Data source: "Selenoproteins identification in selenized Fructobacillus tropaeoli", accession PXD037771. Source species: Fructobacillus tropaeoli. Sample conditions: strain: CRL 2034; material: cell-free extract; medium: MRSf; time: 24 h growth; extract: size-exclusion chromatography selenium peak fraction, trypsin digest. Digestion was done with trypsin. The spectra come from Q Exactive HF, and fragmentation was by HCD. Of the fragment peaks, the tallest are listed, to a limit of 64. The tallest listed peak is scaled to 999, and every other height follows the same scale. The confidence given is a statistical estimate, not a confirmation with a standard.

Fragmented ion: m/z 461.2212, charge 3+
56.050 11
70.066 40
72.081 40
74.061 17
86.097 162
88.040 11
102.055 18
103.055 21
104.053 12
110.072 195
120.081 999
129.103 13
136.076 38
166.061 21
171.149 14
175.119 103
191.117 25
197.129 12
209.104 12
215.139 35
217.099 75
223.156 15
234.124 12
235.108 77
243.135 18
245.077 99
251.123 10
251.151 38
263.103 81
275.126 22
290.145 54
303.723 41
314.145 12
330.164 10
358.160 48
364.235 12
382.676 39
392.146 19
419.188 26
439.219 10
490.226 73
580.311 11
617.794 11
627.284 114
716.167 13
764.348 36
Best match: FDEIIHHAEDR - very strong
PTMs: none
Theoretical neutral mass: 1380.6422 Da
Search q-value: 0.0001
Protein: Phosphoserine aminotransferase (serC, A0ABM9MP17)
Protein positions: 57-67
Neutral mass: 1380.642 Da
Order taken from the database: none
Marked peaks:
56.050 11 ?
70.066 40 ?
72.081 40 ?
74.061 17 ?
86.097 162 imm(L/I)
88.040 11 imm(D)
102.055 18 imm(E)
103.055 21 ?
104.053 12 ?
110.072 195 imm(H)
120.081 999 imm(F)
129.103 13 ?
136.076 38 ?
166.061 21 ?
171.149 14 ?
175.119 103 y1
191.117 25 ?
197.129 12 ?
209.104 12 int(HA)
215.139 35 int(EI-CO)
217.099 75 ?
223.156 15 int(IH-CO)
234.124 12 ?
235.108 77 a2
243.135 18 int(EI)
245.077 99 int(DE)
251.123 10 ?
251.151 38 int(IH)
263.103 81 b2
275.126 22 int(HH)
290.145 54 y2
303.723 41 ?
314.145 12 y5++
330.164 10 ?
358.160 48 int(DEI)
364.235 12 int(IIH)
382.676 39 y6++
392.146 19 b3
419.188 26 y3
439.219 10 y7++
490.226 73 y4
580.311 11 ?
617.794 11 y10++
627.284 114 y5
716.167 13 ?
764.348 36 y6